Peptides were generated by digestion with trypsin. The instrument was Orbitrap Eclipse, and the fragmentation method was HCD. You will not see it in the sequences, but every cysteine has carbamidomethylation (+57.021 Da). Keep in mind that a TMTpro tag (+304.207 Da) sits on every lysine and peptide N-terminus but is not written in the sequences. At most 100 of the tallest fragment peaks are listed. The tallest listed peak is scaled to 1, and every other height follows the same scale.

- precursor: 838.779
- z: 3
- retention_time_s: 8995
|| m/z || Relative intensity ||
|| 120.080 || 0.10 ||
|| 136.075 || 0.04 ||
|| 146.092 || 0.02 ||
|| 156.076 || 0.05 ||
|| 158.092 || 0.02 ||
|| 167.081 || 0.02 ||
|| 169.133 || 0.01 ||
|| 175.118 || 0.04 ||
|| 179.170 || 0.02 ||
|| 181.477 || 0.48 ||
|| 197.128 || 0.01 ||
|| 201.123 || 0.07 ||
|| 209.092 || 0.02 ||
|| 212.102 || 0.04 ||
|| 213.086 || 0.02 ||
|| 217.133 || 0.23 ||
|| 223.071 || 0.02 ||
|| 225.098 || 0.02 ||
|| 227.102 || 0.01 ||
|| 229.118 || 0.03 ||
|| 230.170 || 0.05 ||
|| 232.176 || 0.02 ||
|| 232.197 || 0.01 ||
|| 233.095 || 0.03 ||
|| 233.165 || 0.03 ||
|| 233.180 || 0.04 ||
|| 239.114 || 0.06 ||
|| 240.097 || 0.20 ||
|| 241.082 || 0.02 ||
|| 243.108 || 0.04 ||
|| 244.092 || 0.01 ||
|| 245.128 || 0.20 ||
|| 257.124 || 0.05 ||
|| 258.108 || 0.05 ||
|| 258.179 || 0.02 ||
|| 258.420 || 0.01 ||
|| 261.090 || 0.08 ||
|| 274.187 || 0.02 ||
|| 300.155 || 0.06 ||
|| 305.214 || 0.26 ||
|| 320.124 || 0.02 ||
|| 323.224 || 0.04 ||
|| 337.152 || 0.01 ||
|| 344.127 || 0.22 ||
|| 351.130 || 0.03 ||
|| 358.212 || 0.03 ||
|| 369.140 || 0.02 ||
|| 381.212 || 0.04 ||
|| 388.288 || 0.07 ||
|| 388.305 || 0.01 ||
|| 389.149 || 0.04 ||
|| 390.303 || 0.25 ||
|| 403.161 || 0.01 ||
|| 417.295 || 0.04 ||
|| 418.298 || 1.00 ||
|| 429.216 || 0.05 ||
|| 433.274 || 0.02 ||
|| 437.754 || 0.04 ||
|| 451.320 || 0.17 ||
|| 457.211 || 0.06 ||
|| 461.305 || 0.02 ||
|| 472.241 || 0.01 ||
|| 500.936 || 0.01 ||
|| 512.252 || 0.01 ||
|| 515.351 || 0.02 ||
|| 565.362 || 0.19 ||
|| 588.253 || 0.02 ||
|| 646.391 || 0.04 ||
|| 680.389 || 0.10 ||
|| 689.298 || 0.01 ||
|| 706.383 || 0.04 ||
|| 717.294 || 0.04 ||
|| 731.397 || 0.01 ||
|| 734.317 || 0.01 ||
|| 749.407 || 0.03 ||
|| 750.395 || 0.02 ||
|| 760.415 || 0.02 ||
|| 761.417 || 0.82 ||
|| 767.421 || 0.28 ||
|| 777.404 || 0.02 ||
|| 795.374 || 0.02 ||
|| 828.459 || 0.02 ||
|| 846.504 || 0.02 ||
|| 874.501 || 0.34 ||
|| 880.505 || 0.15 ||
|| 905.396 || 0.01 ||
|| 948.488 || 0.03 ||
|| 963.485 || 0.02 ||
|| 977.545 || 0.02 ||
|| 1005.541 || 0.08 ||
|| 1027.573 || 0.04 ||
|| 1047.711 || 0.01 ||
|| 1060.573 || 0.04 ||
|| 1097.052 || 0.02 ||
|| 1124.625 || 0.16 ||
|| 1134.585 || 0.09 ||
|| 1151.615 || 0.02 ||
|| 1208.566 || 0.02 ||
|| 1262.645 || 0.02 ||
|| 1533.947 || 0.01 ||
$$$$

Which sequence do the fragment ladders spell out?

With m/z 838.779 and charge 3+, the precursor has a neutral mass of 2513.315 Da.

y ions in order from the C-terminus, measured from water plus a proton (19.018):
y1 451.320: +432.302 = K(+304.21)
y2 565.362: +114.042 = N
y3 680.389: +115.027 = D
y4 767.421: +87.032 = S
y5 880.505: +113.084 = L/I
y6 1027.573: +147.068 = F
y7 1124.625: +97.052 = P
End of the y ladder to MH+: 1389.70 = a gap of unknown composition

b ladder, starting at 1.007 for a proton, read from the N-terminus:
b1 418.298: +417.291 = L/I with the terminal +304.21
b2 515.351: +97.053 = P
b3 646.391: +131.040 = M
b4 761.417: +115.026 = D
b5 874.501: +113.084 = L/I
b6 1005.541: +131.040 = M
b7 1134.585: +129.044 = E
b8 1262.645: +128.060 = Q

Joining the ladders at b 1262.645 and y 1124.625: 128.06 = Q

Matched peptide: IPMDIMEQQPFLSDNK. Calculated mass: 2513.316 Da. The mass differences alone cannot distinguish L from I.

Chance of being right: 99%
Marked peaks: y1 (451.320), y2 (565.362), y3 (680.389), y4 (767.421), y5 (880.505), y6 (1027.573), y7 (1124.625), b1 (418.298), b2 (515.351), b3 (646.391), b4 (761.417), b5 (874.501), b6 (1005.541), b7 (1134.585), b8 (1262.645), y4-H2O (749.407), y4-NH3 (750.395), a1 (390.303), a5 (846.504), a6 (977.545), int(LS) (201.123), int(PF-CO) (217.133), int(DI) (229.118), int(ME-CO) (233.095), int(EQ-H2O) (240.097), int(PF) (245.128), int(QQ) (257.124), int(EQ) (258.108), int(ME) (261.090), int(PMD) (344.127), int(PFL) (358.212), int(MEQ) (389.149), int(PMDI) (457.211), int(PMDIM) (588.253), int(PMDIME) (717.294), immonium F (120.080), whole tag (305.214)